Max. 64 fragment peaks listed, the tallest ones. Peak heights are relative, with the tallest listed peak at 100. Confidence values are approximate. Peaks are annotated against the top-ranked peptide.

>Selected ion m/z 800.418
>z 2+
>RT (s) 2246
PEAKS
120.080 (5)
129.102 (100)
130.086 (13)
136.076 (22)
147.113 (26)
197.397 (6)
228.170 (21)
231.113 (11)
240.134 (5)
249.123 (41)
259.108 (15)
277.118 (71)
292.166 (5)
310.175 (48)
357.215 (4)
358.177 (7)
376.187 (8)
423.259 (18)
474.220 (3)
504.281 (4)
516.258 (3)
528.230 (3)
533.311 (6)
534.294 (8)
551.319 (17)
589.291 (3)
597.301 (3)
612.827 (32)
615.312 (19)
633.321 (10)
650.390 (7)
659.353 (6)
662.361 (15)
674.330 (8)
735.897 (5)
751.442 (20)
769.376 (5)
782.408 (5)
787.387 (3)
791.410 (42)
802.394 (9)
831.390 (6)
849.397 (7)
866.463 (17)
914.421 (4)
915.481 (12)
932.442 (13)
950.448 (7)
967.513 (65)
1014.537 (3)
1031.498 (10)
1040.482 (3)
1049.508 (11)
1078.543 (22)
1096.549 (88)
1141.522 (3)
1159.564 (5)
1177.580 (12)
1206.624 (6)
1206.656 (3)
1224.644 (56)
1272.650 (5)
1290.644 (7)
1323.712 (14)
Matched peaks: 120.080 [imm F], 129.102 [y1-H2O], 130.086 [y1-NH3], 136.076 [imm Y], 147.113 [y1], 228.170 [internal VK], 249.123 [a2], 259.108 [b2-H2O], 277.118 [b2], 292.166 [y2-H2O], 310.175 [y2], 357.215 [internal VKE], 358.177 [b3-H2O], 376.187 [b3], 423.259 [y3], 474.220 [internal KETD], 504.281 [b4], 516.258 [b9-H2O 2+], 533.311 [y4-H2O], 534.294 [y4-NH3], 551.319 [y4], 589.291 [b10 2+], 612.827 [y10 2+], 615.312 [b5-H2O], 633.321 [b5], 650.390 [y5], 662.361 [y11 2+], 735.897 [y12 2+], 751.442 [y6], 791.410 [prec-H2O 2+], 831.390 [b7-H2O], 849.397 [b7], 866.463 [y7], 932.442 [b8-H2O], 950.448 [b8], 967.513 [y8], 1031.498 [b9-H2O], 1049.508 [b9], 1078.543 [y9-H2O], 1096.549 [y9], 1159.564 [b10-H2O], 1177.580 [b10], 1206.624 [y10-H2O], 1224.644 [y10], 1272.650 [b11-H2O], 1290.644 [b11], 1323.712 [y11]
Peptide: EFVKETDTVQLYK (high)
PTMs: none
Formula: C73H114N16O24
Matched intensity: 91%
Source protein: Importin N-terminal domain-containing protein (SMACR_02502, A0A8S8ZG42)
Position in protein: 441-453
Neutral mass: 1598.821 Da

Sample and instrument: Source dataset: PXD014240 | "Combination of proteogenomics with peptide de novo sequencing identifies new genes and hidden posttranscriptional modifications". In terms of species, the sample is from Sordaria macrospora. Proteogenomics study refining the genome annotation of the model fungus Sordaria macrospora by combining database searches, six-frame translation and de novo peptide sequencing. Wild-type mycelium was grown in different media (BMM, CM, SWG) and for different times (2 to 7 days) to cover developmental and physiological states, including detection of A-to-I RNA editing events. Sample conditions: strain: R19027 (wild type); genotype: wild type; genome: PRJNA391581; material: mycelium; time: 7 days; medium: BMM liquid medium; method: trypsin digestion, pH 8. Proteins were digested with trypsin.